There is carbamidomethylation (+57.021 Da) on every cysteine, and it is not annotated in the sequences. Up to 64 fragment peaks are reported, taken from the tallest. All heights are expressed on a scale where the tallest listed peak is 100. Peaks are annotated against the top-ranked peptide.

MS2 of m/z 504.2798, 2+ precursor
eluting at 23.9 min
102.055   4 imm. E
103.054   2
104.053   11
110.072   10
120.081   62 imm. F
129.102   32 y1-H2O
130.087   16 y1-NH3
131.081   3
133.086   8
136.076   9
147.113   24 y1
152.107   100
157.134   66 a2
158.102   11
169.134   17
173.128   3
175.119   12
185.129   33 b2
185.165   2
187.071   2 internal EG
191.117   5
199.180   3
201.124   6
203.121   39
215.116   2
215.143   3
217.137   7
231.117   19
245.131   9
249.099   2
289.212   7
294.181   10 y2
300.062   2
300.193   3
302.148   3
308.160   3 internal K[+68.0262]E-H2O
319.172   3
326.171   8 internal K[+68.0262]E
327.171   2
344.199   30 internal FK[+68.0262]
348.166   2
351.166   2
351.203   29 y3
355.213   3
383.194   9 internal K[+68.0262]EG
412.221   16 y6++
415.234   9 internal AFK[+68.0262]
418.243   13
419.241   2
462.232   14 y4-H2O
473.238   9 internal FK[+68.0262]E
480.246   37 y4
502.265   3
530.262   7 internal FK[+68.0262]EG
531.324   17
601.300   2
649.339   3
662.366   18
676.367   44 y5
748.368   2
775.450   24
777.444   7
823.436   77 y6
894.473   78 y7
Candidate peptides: {"IAFK[+68.0262]EGFK": "90%"}
Modified residues: crotonylation on K4
Calculated monoisotopic mass: 1006.5488 Da
Matched intensity: 61%
Bonds covered: 7 of 7
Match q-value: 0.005
Protein match: Elongation factor G (fusA, P0A6N0)
Protein positions: 599-606
Precursor neutral mass: 1006.545 Da
Termini: one end was not made by the enzyme
Order not shown by the fragments: none

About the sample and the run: The material is from Escherichia coli. Conditions of this sample: material: whole-cell protein; genotype: wild type; extract: crotonyl-lysine peptide enrichment. Proteolysis was carried out with trypsin. How were the spectra acquired? On Q Exactive, using HCD.